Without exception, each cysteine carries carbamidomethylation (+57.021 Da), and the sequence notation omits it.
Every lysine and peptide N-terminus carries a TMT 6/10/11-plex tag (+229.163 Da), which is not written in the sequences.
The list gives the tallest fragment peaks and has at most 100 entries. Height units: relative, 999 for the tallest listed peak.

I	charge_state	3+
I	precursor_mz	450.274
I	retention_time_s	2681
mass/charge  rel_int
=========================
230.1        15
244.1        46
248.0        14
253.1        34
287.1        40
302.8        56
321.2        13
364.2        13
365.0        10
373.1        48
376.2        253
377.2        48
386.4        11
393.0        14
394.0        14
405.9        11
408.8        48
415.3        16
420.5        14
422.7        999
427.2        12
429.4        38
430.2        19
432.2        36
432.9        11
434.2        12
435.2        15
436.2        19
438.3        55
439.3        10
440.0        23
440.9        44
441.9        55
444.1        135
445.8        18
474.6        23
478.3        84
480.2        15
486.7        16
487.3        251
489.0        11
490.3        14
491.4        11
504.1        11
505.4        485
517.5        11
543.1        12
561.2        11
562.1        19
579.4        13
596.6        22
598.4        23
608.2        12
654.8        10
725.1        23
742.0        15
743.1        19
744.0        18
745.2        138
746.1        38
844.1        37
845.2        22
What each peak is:
  376.2 y1
  505.4 y2
  253.1 y2 2+
  745.2 b5
  373.1 b5 2+
  844.1 b6
  422.7 b6 2+
  487.3 b7 2+
  478.3 b7-H2O 2+
  444.1 parent-H2O 3+
  377.2 y1 iso1
  746.1 b5 iso1
  845.2 b6 iso1
Peptide call: VLTSDVEK
Match confidence: fairly high, 90%
Elemental formula: C54[13C]8H107N11[15N]2O19
Theoretical neutral mass: 1347.8015 Da
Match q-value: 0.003
From protein: NADP-dependent malic enzyme, mitochondrial (Me3, Q8BMF3)
Location: 124-131
Organism: Mus musculus
Observed mass: 1347.800 Da
Residues whose order the peaks leave open: V1-D5

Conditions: The sample is from Mus musculus. Protease: trypsin. The fragments were produced by CID. The fragment scans are low resolution (about ±0.5 m/z).